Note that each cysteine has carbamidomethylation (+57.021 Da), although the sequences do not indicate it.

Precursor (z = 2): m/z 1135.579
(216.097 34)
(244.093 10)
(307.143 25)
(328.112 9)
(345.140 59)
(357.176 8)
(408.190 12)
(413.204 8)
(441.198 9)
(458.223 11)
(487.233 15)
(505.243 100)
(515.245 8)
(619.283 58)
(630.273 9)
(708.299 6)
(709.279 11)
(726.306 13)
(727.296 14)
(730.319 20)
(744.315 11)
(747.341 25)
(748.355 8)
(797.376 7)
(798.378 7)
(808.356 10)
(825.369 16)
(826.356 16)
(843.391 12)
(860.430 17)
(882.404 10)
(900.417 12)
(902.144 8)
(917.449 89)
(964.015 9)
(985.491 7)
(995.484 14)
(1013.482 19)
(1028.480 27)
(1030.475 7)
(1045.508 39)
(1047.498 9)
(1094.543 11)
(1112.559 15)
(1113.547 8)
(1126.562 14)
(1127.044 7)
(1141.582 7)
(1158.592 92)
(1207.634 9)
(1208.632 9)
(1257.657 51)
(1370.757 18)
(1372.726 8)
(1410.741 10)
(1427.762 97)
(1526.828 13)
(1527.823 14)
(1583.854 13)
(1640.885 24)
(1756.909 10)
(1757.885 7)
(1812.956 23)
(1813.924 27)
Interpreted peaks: 216.097 -> b2, 244.093 -> internal-NE, 307.143 -> y2, 328.112 -> b3-NH3, 345.140 -> b3, 357.176 -> internal-NEL, 408.190 -> y3, 441.198 -> b4-NH3, 458.223 -> b4, 487.233 -> y4-H2O, 505.243 -> y4, 515.245 -> b5, 619.283 -> y5, 630.273 -> b6, 726.306 -> b8-H2O, 727.296 -> b8-NH3, 730.319 -> y6-NH3, 744.315 -> b8, 747.341 -> y6, 825.369 -> b9-H2O, 826.356 -> b9-NH3, 843.391 -> b9, 860.430 -> y7, 882.404 -> b10-H2O, 917.449 -> y8, 985.491 -> a11, 995.484 -> b11-H2O, 1013.482 -> b11, 1028.480 -> y9-NH3, 1045.508 -> y9, 1094.543 -> b12-H2O, 1112.559 -> b12, 1126.562 -> precursor-H2O++, 1158.592 -> y10, 1207.634 -> b13-H2O, 1208.632 -> b13-H2O isotope, 1257.657 -> y11, 1370.757 -> y12, 1427.762 -> y13, 1526.828 -> y14, 1527.823 -> y14 isotope, 1583.854 -> y15, 1640.885 -> y16
Proposed sequence: TNELGDGGVGLVLQGLQNPTCK (99%)
Mods: only the fixed ones
Formula: C95H160N28O34S
Monoisotopic mass: 2269.1372 Da
Share of listed intensity explained: 84%
Bonds covered: 19 of 21
From protein: Ribonuclease inhibitor (Rnh1, Q91VI7)
Position in protein: 60-81
Neutral mass: 2269.143 Da
Order not fixed by the main ion series: T1-N2, C21-K22

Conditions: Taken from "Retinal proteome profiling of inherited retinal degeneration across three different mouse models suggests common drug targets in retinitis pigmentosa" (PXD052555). Organism(s): Mus musculus. The sample: material: retina; genotype: wild type; health: healthy; time: postnatal day 38; setting: dark rearing to postnatal day 28, then cyclic light rearing for 9 days; sex: female. Proteins were cut into peptides with trypsin. Recorded with HCD fragmentation (instrument: Q Exactive).